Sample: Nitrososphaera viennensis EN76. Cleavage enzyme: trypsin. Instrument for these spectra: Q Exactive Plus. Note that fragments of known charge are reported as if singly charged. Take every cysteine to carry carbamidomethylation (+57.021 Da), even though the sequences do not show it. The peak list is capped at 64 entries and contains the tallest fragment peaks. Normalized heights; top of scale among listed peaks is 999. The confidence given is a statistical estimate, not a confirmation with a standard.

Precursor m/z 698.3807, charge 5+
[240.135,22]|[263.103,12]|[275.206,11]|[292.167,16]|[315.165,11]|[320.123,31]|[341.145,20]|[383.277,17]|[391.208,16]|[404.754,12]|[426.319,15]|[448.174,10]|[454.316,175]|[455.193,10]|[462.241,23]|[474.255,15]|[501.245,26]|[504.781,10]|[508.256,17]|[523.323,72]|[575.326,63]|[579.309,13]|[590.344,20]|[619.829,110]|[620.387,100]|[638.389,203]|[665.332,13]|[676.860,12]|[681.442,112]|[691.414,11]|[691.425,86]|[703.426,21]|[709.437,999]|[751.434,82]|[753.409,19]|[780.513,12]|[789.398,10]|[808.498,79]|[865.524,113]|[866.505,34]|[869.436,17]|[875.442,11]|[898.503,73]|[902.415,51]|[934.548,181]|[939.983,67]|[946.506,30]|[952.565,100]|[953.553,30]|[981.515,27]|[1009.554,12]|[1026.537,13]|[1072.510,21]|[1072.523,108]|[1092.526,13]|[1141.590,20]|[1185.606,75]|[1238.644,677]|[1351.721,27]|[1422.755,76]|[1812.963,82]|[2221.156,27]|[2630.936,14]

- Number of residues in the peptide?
  32 residues in total.

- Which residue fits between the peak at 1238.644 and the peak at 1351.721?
  Measured gap 113.077 versus residue mass 113.084: a match to leucine or isoleucine (L/I).

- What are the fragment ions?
  internal FD = 263.103; y2 = 275.206; internal YK = 292.167; internal SAVG = 315.165; internal GFD = 320.123; internal PDQ = 341.145; b3 = 383.277; internal PGHV = 391.208; b8++ = 404.754; a4 = 426.319; b4 = 454.316; y8-H2O++ = 504.781; y4 = 523.323; internal PGHVAL = 575.326; y10++ = 619.829; b6-H2O = 620.387; b6 = 638.389; a7 = 681.442; b7-H2O = 691.425; b7 = 709.437; y6 = 751.434; a8 = 780.513; y20+++ = 789.398; b8 = 808.498; b9 = 865.524; y7 = 898.503; b10-H2O = 934.548; b10 = 952.565; y8-NH3 = 1009.554; y9 = 1141.590; y10 = 1238.644; y11 = 1351.721; y12 = 1422.755; y16 = 1812.963

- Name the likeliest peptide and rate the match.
  1) RIIAPSAVGSLGFDYKPGHVALPDQFIDFTKK (prob. 0.99)

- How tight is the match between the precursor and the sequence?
  Calc. m/z 698.3805, error +0.2 ppm.

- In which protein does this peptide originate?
  Purine nucleoside phosphorylase (NVIE_017220, A0A060HR46), residues 82 to 113.

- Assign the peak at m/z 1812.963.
  For m/z 1812.963, the assignment is y16: the last 16 residues (PGHVALPDQFIDFTKK), charge 1+.